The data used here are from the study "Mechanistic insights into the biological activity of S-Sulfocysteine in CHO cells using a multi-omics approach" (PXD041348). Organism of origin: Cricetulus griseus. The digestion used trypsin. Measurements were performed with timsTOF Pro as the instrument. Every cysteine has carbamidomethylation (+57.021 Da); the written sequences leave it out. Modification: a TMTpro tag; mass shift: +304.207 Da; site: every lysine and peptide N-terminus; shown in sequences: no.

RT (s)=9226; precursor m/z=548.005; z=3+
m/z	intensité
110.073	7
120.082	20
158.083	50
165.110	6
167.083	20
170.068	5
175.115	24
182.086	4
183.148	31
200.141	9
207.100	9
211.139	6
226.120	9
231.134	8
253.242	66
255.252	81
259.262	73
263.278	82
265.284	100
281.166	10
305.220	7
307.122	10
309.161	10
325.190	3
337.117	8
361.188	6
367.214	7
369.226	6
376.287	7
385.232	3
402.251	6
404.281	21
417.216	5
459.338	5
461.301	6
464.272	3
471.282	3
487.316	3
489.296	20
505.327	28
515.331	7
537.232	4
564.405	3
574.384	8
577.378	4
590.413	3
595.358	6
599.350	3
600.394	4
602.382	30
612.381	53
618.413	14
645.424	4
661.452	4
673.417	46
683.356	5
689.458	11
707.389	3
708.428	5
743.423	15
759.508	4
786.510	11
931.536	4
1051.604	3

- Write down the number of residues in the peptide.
  12 residues.

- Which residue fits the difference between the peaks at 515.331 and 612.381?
  A difference of 97.050 is observed; it matches proline (P), residue mass 97.053.

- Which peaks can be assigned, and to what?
  y3 (402.251); y4 (515.331); y5 (612.381); y6 (743.423); b2 (489.296); b3 (602.382); b4 (673.417); b5 (786.510); y5-NH3 (595.358); b2-H2O (471.282); a2 (461.301); a3 (574.384); a4 (645.424)

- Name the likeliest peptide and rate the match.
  {"PSLALIMPIVQR": "99%"}

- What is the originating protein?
  Translational activator GCN1 (I79_001227, G3GU75), residues 1599 to 1610; number of other genes with the same peptide: 2.

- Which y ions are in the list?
  y3, y4, y5 and y6.